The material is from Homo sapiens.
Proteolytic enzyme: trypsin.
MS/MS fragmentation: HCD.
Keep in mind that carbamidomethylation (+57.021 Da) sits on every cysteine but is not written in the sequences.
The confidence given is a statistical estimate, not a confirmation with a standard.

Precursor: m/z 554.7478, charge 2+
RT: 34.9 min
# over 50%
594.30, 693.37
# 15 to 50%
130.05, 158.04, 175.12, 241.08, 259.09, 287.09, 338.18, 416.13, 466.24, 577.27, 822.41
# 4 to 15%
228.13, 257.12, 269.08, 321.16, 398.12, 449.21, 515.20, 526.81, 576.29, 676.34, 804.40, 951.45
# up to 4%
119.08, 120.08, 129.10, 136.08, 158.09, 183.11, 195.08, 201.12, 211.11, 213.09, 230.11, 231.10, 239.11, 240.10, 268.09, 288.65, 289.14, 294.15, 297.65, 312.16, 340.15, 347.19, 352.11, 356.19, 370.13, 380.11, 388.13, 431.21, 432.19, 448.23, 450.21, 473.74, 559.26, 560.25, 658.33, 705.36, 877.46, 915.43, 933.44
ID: (+42.01)-DEEVQQYR
P(correct): 0.99
Molecular formula: C46H69N13O19
Calculated mass: 1107.4833 Da
Precursor mass error: -2.0 ppm
Protein: Syncoilin (SYNC, Q9H7C4)
Protein positions: 404-411
Order not fixed by the main ion series: none
Peak assignments: a1 130.05; imm. Y 136.08; b1 158.04; y1-NH3 158.09; y1 175.12; internal-VQ 228.13; internal-QQ 257.12; a2 259.09; b2-H2O 269.08; b2 287.09; y4-NH3^2 289.14; y4^2 297.65; y2-NH3 321.16; y2 338.18; y5^2 347.19; internal-VQQ 356.19; a3 388.13; b3-H2O 398.12; b3 416.13; y3-H2O 448.23; y3-NH3 449.21; y3 466.24; b4 515.20; y4-H2O 576.29; y4-NH3 577.27; y4 594.30; y5-NH3 676.34; y5 693.37; y6-H2O 804.40; y6 822.41; y7-H2O 933.44; y7 951.45